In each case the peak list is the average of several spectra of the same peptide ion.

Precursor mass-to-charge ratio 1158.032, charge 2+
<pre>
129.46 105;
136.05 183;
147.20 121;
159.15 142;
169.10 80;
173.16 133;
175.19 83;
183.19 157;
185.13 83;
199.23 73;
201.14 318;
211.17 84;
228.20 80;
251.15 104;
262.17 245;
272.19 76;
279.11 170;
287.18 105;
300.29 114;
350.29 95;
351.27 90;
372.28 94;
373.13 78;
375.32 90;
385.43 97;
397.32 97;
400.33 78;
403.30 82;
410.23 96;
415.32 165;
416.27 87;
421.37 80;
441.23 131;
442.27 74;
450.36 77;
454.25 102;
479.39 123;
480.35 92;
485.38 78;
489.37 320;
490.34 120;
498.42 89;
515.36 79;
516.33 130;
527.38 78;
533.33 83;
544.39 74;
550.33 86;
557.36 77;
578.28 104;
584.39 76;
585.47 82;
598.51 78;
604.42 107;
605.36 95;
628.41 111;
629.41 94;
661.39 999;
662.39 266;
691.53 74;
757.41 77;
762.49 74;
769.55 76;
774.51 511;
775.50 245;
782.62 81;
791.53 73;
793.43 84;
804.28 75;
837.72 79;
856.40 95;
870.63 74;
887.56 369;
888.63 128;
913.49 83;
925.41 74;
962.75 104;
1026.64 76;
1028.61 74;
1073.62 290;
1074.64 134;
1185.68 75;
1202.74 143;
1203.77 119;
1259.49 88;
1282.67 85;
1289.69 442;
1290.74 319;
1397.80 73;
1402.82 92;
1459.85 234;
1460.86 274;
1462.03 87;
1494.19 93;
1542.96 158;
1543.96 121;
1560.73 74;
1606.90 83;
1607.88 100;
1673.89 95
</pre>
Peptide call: AEVDYMM[Oxidation]GLSEWLIGDNIDK [fairly high, 90%]; else AEVDYM[Oxidation]MGLSEWLIGDNIDK [very low, 5%]
Localization is not certain.
Formula: C101H155N23O35S2 | Monoisotopic mass: 2314.0497 Da | Backbone bonds with an ion: 18 of 19
Assignments for the first candidate: 661.39: y6, 774.51: y7, 1289.69: y11, 887.56: y8, 489.37: y4, 1290.74: y11 isotope, 201.14: b2, 1073.62: y9, 662.39: y6 isotope, 775.50: y7 isotope, 262.17: y2, 1459.85: y13, 136.05: Imm-Y, 415.32: b4, 183.19: b2-H2O, 1202.74: y10, 159.15: Imm-W, 1074.64: y9 isotope, 173.16: a2, 888.63: y8 isotope, 147.20: y1, 490.34: y4 isotope, 1203.77: y10 isotope, 300.29: b3, 604.42: y5, 578.28: b5, 1607.88: y14 isotope, 397.32: b4-H2O, 856.40: b7, 1402.82: y12, 375.32: y3, 550.33: a5, 913.49: b8, 1606.90: y14, 757.41: y7-NH3, 1026.64: b9, 272.19: a3, 1185.68: y10-NH3, 870.63: y8-NH3, 691.53: b6-H2O

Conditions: Sample source (organism): Zea mays. Fragmentation = HCD. Low-resolution MS/MS; allow 0.5 m/z on fragment masses.